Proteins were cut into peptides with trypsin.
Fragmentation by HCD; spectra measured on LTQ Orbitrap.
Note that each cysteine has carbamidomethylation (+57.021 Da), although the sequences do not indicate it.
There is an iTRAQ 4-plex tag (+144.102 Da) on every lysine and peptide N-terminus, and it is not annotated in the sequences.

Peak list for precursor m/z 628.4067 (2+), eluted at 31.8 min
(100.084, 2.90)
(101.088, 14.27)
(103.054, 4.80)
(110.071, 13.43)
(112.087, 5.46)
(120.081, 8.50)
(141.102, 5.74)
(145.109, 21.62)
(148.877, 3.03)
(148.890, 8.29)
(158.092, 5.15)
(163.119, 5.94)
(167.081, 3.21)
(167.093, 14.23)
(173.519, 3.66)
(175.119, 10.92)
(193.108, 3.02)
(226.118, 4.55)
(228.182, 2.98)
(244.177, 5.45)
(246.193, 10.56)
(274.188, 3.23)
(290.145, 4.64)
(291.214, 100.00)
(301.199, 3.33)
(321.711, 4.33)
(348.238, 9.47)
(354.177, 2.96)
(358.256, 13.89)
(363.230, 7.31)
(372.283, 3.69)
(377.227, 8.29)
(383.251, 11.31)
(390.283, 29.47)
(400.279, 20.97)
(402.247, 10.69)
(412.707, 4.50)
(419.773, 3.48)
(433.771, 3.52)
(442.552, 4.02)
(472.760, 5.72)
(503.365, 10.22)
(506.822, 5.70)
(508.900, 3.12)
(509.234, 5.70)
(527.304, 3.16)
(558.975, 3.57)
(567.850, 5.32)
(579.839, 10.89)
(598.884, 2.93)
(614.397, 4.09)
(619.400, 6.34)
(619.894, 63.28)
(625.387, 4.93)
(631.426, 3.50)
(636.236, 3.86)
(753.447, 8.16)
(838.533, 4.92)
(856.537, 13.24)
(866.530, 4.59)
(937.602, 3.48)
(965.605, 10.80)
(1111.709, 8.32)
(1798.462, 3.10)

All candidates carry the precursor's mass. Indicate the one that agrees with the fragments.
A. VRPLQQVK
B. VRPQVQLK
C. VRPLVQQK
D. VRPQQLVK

Option D.

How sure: 0.99
Peak assignments: 112.087 -> immonium R-NH3; 145.109 -> tag ion; 226.118 -> internal PQ; 244.177 -> b_1; 274.188 -> y_1-NH3; 291.214 -> y_1; 354.177 -> internal PQQ; 372.283 -> a_2; 377.227 -> b_5(2+); 383.251 -> b_2-NH3; 390.283 -> y_2; 400.279 -> b_2; 433.771 -> b_6(2+); 503.365 -> y_3; 506.822 -> y_7(2+); 614.397 -> y_4-NH3; 619.400 -> precursor-H2O(2+); 619.894 -> precursor-NH3(2+); 625.387 -> b_4; 631.426 -> y_4; 753.447 -> b_5; 838.533 -> a_6; 856.537 -> y_6; 866.530 -> b_6; 937.602 -> a_7; 965.605 -> b_7